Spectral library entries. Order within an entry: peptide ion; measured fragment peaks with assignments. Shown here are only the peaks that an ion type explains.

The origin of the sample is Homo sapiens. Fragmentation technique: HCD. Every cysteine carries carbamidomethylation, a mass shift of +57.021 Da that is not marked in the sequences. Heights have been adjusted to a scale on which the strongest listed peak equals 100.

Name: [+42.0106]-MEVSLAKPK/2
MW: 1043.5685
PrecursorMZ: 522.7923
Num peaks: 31
129.102 39 y1-H2O
146.063 34 a1
147.113 4 y1
174.058 56 b1
183.113 7 int SL-H2O
200.139 23 int AK
201.124 18 int SL
211.107 4 int EV-H2O
226.155 10 y2-H2O
229.119 5 int EV
244.166 36 y2
272.160 7 int SLA
303.101 66 b2
371.229 6 int VSLA
371.745 6 y7(2+)
372.262 16 y3
374.175 6 a3
400.256 4 int SLAK
402.169 13 b3
427.260 17 y8-H2O(2+)
436.266 5 y8(2+)
443.298 24 y4
471.190 15 b4-H2O
489.202 7 b4
513.782 7 prec-H2O(2+)
556.382 20 y5
584.276 8 b5-H2O
643.414 100 y6
742.481 37 y7
853.518 5 y8-H2O
871.524 26 y8
Match confidence: very strong, 99%

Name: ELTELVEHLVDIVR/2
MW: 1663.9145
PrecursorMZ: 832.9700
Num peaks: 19
175.119 44 y1
215.140 48 a2
231.099 15 int TE
243.135 37 b2
326.173 17 b3-H2O
344.183 15 b3
387.274 70 y3
455.214 12 b4-H2O
473.226 31 b4
502.298 14 y4
596.855 13 y10(2+)
601.370 17 y5
711.903 33 y12(2+)
714.454 31 y6
823.955 36 prec-H2O(2+)
851.518 68 y7
980.555 100 y8
1079.630 56 y9
1192.712 14 y10
Match confidence: very strong, 99%

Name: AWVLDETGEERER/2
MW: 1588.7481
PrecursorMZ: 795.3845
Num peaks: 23
159.093 14 imm(W)
175.120 30 y1
187.073 4 int GE
230.129 20 a2
258.125 100 b2
286.154 11 y2-H2O
304.163 17 y2
329.194 3 a3
357.193 26 b3
460.266 16 y3
494.232 5 y8-H2O(2+)
503.240 18 y8(2+)
585.310 4 b5
589.310 12 y4
758.348 11 y6-NH3
876.425 5 y7
988.437 10 y8-NH3
1005.467 4 y8
1103.468 17 y9-NH3
1216.547 18 y10-NH3
1233.567 4 y10
1315.623 5 y11-NH3
1415.633 9 b12
Match confidence: very strong, 99%

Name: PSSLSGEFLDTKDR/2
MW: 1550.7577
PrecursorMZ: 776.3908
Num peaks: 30
157.098 15 a2
167.082 10 b2-H2O
175.120 28 y1
185.093 21 b2
201.123 10 int SL
254.114 44 b3-H2O
272.125 31 b3
290.147 5 y2
357.213 16 a4
367.200 18 b4-H2O
385.209 9 b4
454.228 10 b5-H2O
472.238 5 b5
519.290 42 y4
584.285 12 y10(2+)
634.320 24 y5
640.825 8 y11(2+)
675.340 14 y12-H2O(2+)
684.348 24 y12(2+)
727.868 19 y13(2+)
747.404 26 y6
767.383 28 prec-H2O(2+)
894.472 48 y7
1023.531 15 y8
1063.500 9 y9-NH3
1080.533 76 y9
1167.570 100 y10
1280.658 18 y11
1367.690 23 y12
1454.702 15 y13
Match confidence: very strong, 99%

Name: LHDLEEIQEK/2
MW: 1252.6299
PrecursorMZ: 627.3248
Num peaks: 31
110.072 22 imm(H)
129.103 10 y1-H2O
130.086 6 y1-NH3
147.113 9 y1
223.156 21 a2
251.151 100 b2
253.094 14 int HD
258.146 12 y2-H2O
276.156 12 y2
348.168 8 b3-H2O
366.178 31 b3
386.204 10 y3-H2O
387.189 9 y3-NH3
404.215 13 y3
479.264 5 b4
487.206 11 int DLEE
517.300 15 y4
561.778 6 y9-H2O(2+)
570.782 81 y9(2+)
608.308 6 b5
618.315 6 prec-H2O(2+)
646.343 12 y5
737.348 19 b6
775.384 17 y6
850.431 10 b7
888.470 30 y7
978.497 7 b8
985.492 4 y8-H2O
986.471 6 y8-NH3
1003.499 96 y8
1107.539 4 b9
Match confidence: very strong, 99%